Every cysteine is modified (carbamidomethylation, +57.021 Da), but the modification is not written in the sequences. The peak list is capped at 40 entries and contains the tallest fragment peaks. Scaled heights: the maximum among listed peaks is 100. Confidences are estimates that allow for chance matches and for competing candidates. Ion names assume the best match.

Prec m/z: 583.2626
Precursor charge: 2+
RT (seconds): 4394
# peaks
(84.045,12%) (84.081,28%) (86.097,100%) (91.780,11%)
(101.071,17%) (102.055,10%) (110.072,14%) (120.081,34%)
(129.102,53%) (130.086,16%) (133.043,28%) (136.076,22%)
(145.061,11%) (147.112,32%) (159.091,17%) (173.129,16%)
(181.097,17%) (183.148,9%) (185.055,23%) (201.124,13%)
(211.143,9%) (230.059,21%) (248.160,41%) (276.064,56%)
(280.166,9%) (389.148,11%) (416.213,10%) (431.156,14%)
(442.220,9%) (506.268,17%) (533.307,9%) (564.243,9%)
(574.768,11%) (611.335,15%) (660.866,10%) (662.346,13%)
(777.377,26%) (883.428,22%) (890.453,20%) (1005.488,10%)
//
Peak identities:
y1: 147.112
y2: 248.160
y4: 533.307
y5: 662.346
y6: 777.377
y7: 890.453
y8: 1005.488
b2: 276.064
b3: 389.148
y1-H2O: 129.102
y1-NH3: 130.086
a1: 133.043
int. VT-CO: 173.129
int. VT: 201.124
int. DEW: 431.156
immonium E-H2O: 84.045
immonium K-NH3: 84.081
immonium L/I: 86.097
immonium E: 102.055
immonium W: 159.091
Putative peptide: CDIDEWVTK [near certain, 99%]
Modified residues: only the fixed ones | Formula: C50H76N12O18S | Calculated monoisotopic mass: 1164.5121 Da | Mass error: -1.3 ppm | Matched intensity: 64% | From protein: Retinoschisin (Rs1, Q9Z1L4) | Location: 142-150 | Observed mass: 1164.511 Da | Stretches of unproven order: W6-V7

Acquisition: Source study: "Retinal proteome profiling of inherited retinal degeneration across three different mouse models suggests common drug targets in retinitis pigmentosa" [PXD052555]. This sample is of Mus musculus origin. Conditions of this sample: material: retina; genotype: Pde6b rd10 homozygous; health: retinitis pigmentosa model; time: postnatal day 38; setting: dark rearing to postnatal day 28, then cyclic light rearing for 9 days; sex: male. Digestion enzyme: trypsin. Precursors were fragmented using HCD; instrument: Q Exactive.